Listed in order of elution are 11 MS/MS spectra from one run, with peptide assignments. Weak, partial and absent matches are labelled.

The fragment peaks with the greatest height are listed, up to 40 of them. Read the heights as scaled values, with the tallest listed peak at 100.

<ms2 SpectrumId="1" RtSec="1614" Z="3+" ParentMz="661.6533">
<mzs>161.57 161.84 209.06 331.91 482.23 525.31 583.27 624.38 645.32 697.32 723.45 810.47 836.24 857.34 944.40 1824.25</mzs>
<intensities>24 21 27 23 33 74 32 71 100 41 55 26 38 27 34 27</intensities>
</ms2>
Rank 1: TRPAVVVSNNSC(+57.02)NTYGSR isolated at M+1 [very high]
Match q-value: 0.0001 | Order not fixed by the main ion series: T1-V5, Y15-R18
Interpreted peaks: 482.23 -> y4+; 525.31 -> b5+; 583.27 -> y5+; 624.38 -> b6+; 697.32 -> y6+; 723.45 -> b7+; 810.47 -> b8+; 857.34 -> y7+; 944.40 -> y8+

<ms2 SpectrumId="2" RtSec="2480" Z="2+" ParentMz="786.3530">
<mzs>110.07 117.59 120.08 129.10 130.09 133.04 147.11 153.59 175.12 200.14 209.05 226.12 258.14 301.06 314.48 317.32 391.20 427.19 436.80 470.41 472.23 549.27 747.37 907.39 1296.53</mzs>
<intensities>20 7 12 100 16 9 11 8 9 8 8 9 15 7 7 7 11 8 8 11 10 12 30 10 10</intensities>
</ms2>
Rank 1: FKDC(+57.02)LC(+57.02)PTC(+57.02)LEK isolated at M+1 [high]
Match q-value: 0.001 | Order not fixed by the main ion series: F1-D3, C4-L5, P7-T8, C9-E11
Interpreted peaks: 120.08 -> immonium F; 129.10 -> y1-H2O+; 130.09 -> y1-NH3+; 133.04 -> immonium C(cam); 147.11 -> y1+; 258.14 -> y2-H2O+; 391.20 -> b3+; 549.27 -> y4+; 747.37 -> y6+; 907.39 -> y7+

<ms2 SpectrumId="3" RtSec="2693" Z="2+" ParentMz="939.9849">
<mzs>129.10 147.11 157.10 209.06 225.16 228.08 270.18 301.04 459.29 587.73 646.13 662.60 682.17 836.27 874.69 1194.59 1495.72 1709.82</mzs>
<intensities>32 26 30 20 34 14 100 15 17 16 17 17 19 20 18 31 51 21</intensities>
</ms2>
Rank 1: GVLISDVNENGPSHAAGIK isolated at M+1 [high]
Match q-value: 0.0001 | Order not fixed by the main ion series: G1-V2, S5-V7, N8-H14, A15-I18
Interpreted peaks: 129.10 -> a2+; 147.11 -> y1+; 157.10 -> b2+; 270.18 -> b3+; 459.29 -> y5+; 1194.59 -> y12+; 1495.72 -> y15+

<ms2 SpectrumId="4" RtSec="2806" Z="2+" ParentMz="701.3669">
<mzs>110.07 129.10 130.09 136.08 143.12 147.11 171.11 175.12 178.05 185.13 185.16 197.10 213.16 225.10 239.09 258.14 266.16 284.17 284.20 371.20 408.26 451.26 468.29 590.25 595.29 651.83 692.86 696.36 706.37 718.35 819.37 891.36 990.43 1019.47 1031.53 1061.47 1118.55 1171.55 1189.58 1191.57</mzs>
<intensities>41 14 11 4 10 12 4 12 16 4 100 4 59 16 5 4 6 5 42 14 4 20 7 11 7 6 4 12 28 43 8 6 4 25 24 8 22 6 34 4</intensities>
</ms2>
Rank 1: VIAVSVDPLDSHK + a sodium ion in place of a proton (+21.982 Da) (site open) [high]
Interpreted peaks: 110.07 -> immonium H; 129.10 -> y1-H2O+; 130.09 -> y1-NH3+; 143.12 -> int AV-CO; 147.11 -> y1+; 171.11 -> int AV; 185.13 -> int IA; 185.16 -> a2+; 197.10 -> int SH-CO; 213.16 -> b2+; 225.10 -> int SH; 258.14 -> int AVS; 266.16 -> y2-H2O+; 284.17 -> y2+; 284.20 -> b3+; 371.20 -> y3+; 595.29 -> y11++; 651.83 -> y12++; 692.86 -> p-NH3++; 696.36 -> y6+; 706.37 -> b7+; 1019.47 -> y9+; 1031.53 -> b10+; 1118.55 -> b11+; 1189.58 -> y11+

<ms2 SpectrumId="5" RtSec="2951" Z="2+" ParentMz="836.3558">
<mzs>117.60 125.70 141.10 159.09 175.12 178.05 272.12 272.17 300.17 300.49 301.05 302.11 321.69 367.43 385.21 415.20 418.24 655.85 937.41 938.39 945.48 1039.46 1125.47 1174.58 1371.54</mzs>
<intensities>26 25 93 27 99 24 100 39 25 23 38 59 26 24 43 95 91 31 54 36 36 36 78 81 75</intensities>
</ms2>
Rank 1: LWDMSTGESMDKDR isolated at M+1 [high]
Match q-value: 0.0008 | Order not fixed by the main ion series: L1-W2, S5-T6, G7-D11, K12-D13
Interpreted peaks: 159.09 -> immonium W; 175.12 -> y1+; 272.17 -> a2+; 300.17 -> b2+; 302.11 -> int WD; 415.20 -> b3+; 418.24 -> y3+; 937.41 -> y8+; 1125.47 -> y10+; 1371.54 -> y12+

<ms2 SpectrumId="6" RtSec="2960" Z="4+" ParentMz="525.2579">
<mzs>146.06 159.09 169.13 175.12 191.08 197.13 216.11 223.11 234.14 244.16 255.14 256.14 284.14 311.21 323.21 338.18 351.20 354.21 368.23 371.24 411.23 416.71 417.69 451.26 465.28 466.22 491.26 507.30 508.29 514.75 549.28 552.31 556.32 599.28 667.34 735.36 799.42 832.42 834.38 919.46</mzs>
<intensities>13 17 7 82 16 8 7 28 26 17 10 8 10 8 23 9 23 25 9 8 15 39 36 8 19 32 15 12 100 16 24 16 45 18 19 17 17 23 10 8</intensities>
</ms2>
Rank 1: DGHAERPAPPPASFDTLYR isolated at M+1 [high]
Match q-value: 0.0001 | Order not fixed by the main ion series: D1-A8, P11-F14
Interpreted peaks: 175.12 -> y1+; 338.18 -> y2+; 417.69 -> b8++; 451.26 -> y3+; 466.22 -> b9++; 514.75 -> b10++; 552.31 -> y4+; 667.34 -> y5+; 834.38 -> b8+

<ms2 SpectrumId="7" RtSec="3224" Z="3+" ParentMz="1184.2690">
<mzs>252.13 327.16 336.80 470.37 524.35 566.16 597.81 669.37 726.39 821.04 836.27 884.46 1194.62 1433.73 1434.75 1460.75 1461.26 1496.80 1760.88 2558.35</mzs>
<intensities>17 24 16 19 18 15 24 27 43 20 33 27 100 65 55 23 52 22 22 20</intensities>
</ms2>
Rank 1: AATDAEAPAQRPVQSPLSPQTPAAPAAASAGPPAASAR isolated at M+1 [very low]; else AATDAEAPAQRPVQSPLSPQ(+0.98)TPAAPAAASAGPPAASAR [very low]; else AATDAEAPAQRPVQ(+0.98)SPLSPQTPAAPAAASAGPPAASAR [very low]; else AATDAEAPAQ(+0.98)RPVQSPLSPQTPAAPAAASAGPPAASAR [very low]
Either deamidation, or the instrument picked a heavier isotope.
Interpreted peaks (top candidate): 327.16 -> int PQT; 597.81 -> y14++; 669.37 -> y7+; 726.39 -> y8+; 884.46 -> y10+; 1194.62 -> y14+; 1433.73 -> y17+; 1460.75 -> y31++; 1461.26 -> y31++ isotope

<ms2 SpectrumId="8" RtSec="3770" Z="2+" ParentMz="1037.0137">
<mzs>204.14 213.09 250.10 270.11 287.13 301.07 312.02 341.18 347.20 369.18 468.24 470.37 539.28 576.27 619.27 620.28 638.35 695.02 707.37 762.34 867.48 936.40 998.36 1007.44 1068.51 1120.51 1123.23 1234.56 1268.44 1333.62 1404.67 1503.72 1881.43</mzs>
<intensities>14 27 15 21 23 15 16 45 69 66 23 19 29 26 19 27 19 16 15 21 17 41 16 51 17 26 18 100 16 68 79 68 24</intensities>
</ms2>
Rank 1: LSPDGVVAVNLASSGEGGDTAR isolated at M+1 [high]
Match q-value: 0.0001 | Order not fixed by the main ion series: L1-V6, G15-E16, G17-D19, T20-R22
Interpreted peaks: 213.09 -> int PD; 270.11 -> int PDG; 347.20 -> y3+; 369.18 -> int PDGV; 468.24 -> int PDGVV; 539.28 -> int PDGVVA; 576.27 -> y6+; 762.34 -> y8+; 936.40 -> y10+; 1007.44 -> y11+; 1120.51 -> y12+; 1234.56 -> y13+; 1333.62 -> y14+; 1404.67 -> y15+; 1503.72 -> y16+

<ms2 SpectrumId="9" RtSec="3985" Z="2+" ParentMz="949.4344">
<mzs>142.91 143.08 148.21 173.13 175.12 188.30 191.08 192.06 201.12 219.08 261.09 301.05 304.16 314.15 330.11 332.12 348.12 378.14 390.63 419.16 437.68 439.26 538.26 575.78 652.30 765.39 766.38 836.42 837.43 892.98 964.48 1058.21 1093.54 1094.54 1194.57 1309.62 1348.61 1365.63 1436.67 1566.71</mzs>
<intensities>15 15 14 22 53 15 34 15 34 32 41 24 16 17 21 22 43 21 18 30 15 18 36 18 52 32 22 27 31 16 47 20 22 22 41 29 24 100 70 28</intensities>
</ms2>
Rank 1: ISMEAGNTEQALNSFER isolated at M+1 [very high]
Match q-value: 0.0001 | Order not fixed by the main ion series: I1-S2, M3-E4, G6-N7, S14-F15
Interpreted peaks: 173.13 -> a2+; 175.12 -> y1+; 191.08 -> int SM-CO; 201.12 -> b2+; 219.08 -> int SM; 261.09 -> int ME; 304.16 -> y2+; 314.15 -> b3-H2O+; 330.11 -> int SME-H2O; 332.12 -> int MEA; 348.12 -> int SME; 419.16 -> int SMEA; 538.26 -> y4+; 652.30 -> y5+; 765.39 -> y6+; 836.42 -> y7+; 837.43 -> y7+ isotope; 964.48 -> y8+; 1093.54 -> y9+; 1094.54 -> y9+ isotope; 1194.57 -> y10+; 1348.61 -> y12-NH3+; 1365.63 -> y12+; 1436.67 -> y13+

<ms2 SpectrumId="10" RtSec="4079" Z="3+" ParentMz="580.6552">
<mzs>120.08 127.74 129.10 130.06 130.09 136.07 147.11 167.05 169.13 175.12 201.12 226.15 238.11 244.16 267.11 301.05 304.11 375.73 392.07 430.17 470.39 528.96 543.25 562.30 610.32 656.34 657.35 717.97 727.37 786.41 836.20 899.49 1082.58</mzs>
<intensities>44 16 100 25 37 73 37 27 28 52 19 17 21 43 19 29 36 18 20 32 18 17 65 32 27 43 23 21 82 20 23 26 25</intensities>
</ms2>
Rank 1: ERQEIAIIEHYLPK isolated at M+1 [very high]
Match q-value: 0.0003 | Order not fixed by the main ion series: E1-E4, I5-A6, Y11-L12
Interpreted peaks: 129.10 -> y1-H2O+; 130.09 -> y1-NH3+; 136.07 -> immonium Y; 147.11 -> y1+; 226.15 -> y2-H2O+; 244.16 -> y2+; 267.11 -> int EH; 430.17 -> int EHY; 543.25 -> b4+; 610.32 -> b10++; 727.37 -> b6+; 786.41 -> y6+; 899.49 -> y7+; 1082.58 -> b9+

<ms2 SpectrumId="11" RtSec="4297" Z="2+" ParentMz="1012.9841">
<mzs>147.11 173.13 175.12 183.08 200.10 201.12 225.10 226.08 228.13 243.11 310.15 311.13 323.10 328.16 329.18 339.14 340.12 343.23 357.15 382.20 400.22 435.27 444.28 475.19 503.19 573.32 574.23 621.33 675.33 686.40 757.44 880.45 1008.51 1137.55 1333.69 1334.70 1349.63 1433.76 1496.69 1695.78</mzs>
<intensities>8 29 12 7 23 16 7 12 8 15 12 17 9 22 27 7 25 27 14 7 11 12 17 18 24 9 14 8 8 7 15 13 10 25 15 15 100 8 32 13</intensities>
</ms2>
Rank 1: TVQAQFPDEQSTAGEFLR isolated at M+1 [very high]
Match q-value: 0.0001 | Order not fixed by the main ion series: T1-V2, P7-D8, S11-A13, G14-E15, F16-L17
Interpreted peaks: 173.13 -> a2+; 175.12 -> y1+; 200.10 -> int QA; 201.12 -> b2+; 228.13 -> int VQ; 328.16 -> int QAQ; 329.18 -> b3+; 382.20 -> b4-H2O+; 400.22 -> b4+; 435.27 -> y3+; 621.33 -> y5+; 880.45 -> y8+; 1008.51 -> y9+; 1137.55 -> y10+; 1349.63 -> y12+; 1496.69 -> y13+; 1695.78 -> y15+

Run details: Biological source: Nitrospira moscoviensis. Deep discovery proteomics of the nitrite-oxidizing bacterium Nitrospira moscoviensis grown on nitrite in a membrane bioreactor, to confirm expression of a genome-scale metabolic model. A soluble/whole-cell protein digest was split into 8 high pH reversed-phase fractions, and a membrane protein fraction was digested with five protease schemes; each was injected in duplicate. Digestion protease: trypsin. The peptides were measured on Q Exactive.